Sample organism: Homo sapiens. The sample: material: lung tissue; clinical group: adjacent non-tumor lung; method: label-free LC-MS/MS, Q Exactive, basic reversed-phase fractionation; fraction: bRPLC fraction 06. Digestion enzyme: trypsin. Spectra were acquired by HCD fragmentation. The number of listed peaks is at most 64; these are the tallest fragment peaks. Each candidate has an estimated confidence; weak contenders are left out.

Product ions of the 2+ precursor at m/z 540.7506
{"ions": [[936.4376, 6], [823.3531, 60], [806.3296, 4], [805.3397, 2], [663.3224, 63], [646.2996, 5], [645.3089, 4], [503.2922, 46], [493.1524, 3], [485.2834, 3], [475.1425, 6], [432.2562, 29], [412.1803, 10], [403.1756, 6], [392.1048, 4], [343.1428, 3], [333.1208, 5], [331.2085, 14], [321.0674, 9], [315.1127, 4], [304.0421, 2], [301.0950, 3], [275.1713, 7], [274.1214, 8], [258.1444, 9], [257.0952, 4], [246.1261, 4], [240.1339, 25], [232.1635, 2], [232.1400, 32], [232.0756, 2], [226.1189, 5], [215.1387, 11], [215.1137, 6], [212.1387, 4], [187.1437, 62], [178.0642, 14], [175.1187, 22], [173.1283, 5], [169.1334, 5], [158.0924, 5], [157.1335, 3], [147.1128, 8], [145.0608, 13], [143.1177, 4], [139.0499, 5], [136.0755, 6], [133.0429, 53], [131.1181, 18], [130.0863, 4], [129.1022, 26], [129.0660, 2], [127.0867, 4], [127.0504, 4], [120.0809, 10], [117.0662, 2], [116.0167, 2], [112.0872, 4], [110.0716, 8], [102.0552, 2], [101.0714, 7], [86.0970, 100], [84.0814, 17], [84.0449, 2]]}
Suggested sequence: (+43.01)-TLC(+57.02)C(+57.02)ATVGR - confident, 99%
PTMs: carbamylation on the N-terminus, carbamidomethylation on C3 and carbamidomethylation on C4
Monoisotopic mass: 1079.4852 Da
Error: +1.3 ppm
Explained intensity: 68%
Backbone bonds with an ion: 8 of 8
Species: Homo sapiens
Observed mass: 1079.487 Da
Residues whose order the peaks leave open: none
Annotation:
m/z 86.10: Imm-L/I
m/z 663.32: y_6
m/z 823.35: y_7
m/z 133.04: Imm-C(cam)
m/z 503.29: y_5
m/z 232.14: y_2
m/z 432.26: y_4
m/z 240.13: b_2-H2O
m/z 175.12: y_1
m/z 331.21: y_3
m/z 145.06: b_1
m/z 412.18: y_7 2+
m/z 258.14: b_2
m/z 321.07: internal-C(+57.02)C(+57.02)
m/z 274.12: internal-LC(+57.02)
m/z 936.44: y_8
m/z 403.18: y_7-H2O 2+
m/z 215.11: y_2-NH3
m/z 646.30: y_6-NH3
m/z 158.09: y_1-NH3
m/z 333.12: internal-C(+57.02)AT
m/z 645.31: y_6-H2O
m/z 806.33: y_7-NH3
m/z 246.13: internal-LC(+57.02)-CO
m/z 112.09: Imm-R-NH3
m/z 392.10: internal-C(+57.02)C(+57.02)A
m/z 315.11: internal-C(+57.02)AT-H2O
m/z 493.15: internal-C(+57.02)C(+57.02)AT
m/z 485.28: y_5-H2O
m/z 232.08: internal-C(+57.02)A
m/z 117.07: a_1
m/z 805.34: y_7-H2O